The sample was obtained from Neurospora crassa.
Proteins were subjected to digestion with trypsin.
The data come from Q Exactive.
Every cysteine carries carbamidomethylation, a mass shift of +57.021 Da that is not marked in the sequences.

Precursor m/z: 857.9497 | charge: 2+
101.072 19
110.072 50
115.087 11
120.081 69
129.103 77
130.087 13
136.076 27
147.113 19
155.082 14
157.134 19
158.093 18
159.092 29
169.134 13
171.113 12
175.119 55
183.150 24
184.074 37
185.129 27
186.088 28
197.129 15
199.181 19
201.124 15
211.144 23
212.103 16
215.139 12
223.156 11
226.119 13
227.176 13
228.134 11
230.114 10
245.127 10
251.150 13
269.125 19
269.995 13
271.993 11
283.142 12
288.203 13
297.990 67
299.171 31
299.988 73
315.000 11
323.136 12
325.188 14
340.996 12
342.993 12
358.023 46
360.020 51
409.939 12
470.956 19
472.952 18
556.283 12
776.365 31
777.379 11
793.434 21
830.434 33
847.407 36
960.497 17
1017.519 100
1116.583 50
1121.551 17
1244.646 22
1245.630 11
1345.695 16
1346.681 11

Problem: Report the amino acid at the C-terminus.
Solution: Arginine (R).

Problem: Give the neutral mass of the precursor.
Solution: With 1.00728 as the proton mass, (m/z − 1.00728) × 2 = 1713.885 Da.

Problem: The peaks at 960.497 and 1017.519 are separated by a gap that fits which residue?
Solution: The gap comes to 57.022. The residue that fits is glycine (G), residue mass 57.021.

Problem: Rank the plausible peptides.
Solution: LANATQVGLAGYFFSR - 99%

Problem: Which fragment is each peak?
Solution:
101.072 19 Q immonium
110.072 50 unknown
115.087 11 unknown
120.081 69 F immonium
129.103 77 unknown
130.087 13 unknown
136.076 27 Y immonium
147.113 19 unknown
155.082 14 unknown
157.134 19 a2
158.093 18 y1-17
159.092 29 unknown
169.134 13 unknown
171.113 12 unknown
175.119 55 y1
183.150 24 unknown
184.074 37 unknown
185.129 27 b2
186.088 28 unknown
197.129 15 unknown
199.181 19 unknown
201.124 15 unknown
211.144 23 unknown
212.103 16 unknown
215.139 12 unknown
223.156 11 unknown
226.119 13 unknown
227.176 13 unknown
228.134 11 unknown
230.114 10 unknown
245.127 10 y2-17
251.150 13 unknown
269.125 19 unknown
269.995 13 unknown
271.993 11 unknown
283.142 12 unknown
288.203 13 unknown
297.990 67 unknown
299.171 31 b3
299.988 73 unknown
315.000 11 unknown
323.136 12 unknown
325.188 14 unknown
340.996 12 unknown
342.993 12 unknown
358.023 46 unknown
360.020 51 unknown
409.939 12 unknown
470.956 19 unknown
472.952 18 unknown
556.283 12 y4
776.365 31 y6
777.379 11 unknown
793.434 21 unknown
830.434 33 unknown
847.407 36 y7
960.497 17 y8
1017.519 100 y9
1116.583 50 y10
1121.551 17 unknown
1244.646 22 y11
1245.630 11 unknown
1345.695 16 y12
1346.681 11 unknown

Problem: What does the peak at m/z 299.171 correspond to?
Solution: m/z 299.171 is labelled b3, which refers to the first 3 residues (LAN), charge 1+.

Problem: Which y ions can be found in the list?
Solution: y1, y4, y6, y7, y8, y9, y10, y11 and y12.

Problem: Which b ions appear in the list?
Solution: b2 and b3.